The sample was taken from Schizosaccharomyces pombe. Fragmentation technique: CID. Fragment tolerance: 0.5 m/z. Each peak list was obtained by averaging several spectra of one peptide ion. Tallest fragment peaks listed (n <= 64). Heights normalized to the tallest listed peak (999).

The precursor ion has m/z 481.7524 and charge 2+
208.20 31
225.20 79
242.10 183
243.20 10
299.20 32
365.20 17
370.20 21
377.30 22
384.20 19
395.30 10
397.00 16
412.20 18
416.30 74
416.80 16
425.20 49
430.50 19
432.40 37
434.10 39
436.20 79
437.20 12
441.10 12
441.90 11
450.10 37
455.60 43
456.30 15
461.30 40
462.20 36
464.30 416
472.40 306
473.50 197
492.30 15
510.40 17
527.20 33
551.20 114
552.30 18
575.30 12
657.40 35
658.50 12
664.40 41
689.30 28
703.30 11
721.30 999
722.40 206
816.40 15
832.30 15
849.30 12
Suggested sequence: LQGLDAAM[Oxidation]K
Assignment confidence: 0.99
Modifications: oxidation on M8
Explained intensity: 62%
Protein match: DNA-directed RNA polymerase I subunit rpa1 (rpa1, P15398)
Protein positions: 902-910
Fragment ions:
208.20 31 ?
225.20 79 b2-NH3
242.10 183 b2
243.20 10 ?
299.20 32 b3
365.20 17 ?
370.20 21 ?
377.30 22 ?
384.20 19 ?
395.30 10 ?
397.00 16 ?
412.20 18 ?
416.30 74 ?
416.80 16 ?
425.20 49 y8^2+
430.50 19 ?
432.40 37 ?
434.10 39 ?
436.20 79 y4
437.20 12 y4 13C
441.10 12 ?
441.90 11 ?
450.10 37 ?
455.60 43 ?
456.30 15 ?
461.30 40 ?
462.20 36 ?
464.30 416 ?
472.40 306 prec-H2O^2+
473.50 197 ?
492.30 15 ?
510.40 17 ?
527.20 33 b5
551.20 114 y5
552.30 18 y5 13C
575.30 12 ?
657.40 35 ?
658.50 12 ?
664.40 41 y6
689.30 28 ?
703.30 11 ?
721.30 999 y7
722.40 206 y7 13C
816.40 15 ?
832.30 15 ?
849.30 12 ?